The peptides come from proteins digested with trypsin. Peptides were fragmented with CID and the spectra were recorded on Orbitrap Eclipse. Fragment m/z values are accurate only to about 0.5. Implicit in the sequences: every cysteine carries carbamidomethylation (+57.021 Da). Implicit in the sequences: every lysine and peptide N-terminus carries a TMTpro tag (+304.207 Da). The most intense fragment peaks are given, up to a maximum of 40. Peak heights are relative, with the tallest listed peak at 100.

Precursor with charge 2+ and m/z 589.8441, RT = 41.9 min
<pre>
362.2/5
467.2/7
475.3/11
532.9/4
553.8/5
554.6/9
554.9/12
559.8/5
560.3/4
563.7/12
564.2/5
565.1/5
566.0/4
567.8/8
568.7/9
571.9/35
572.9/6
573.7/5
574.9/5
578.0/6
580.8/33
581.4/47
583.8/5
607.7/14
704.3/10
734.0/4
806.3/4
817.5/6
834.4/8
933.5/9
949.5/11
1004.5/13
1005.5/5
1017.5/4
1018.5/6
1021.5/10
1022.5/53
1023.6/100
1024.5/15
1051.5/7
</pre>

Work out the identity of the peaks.
m/z 704.3: y7
m/z 362.2: b1
m/z 475.3: b2
m/z 834.4: b6
m/z 933.5: b7
m/z 1004.5: b8
m/z 580.8: precursor-H2O(2+)
m/z 1005.5: b8 isotope

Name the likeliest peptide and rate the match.
GIGTSNVAR
Confidence: 0.99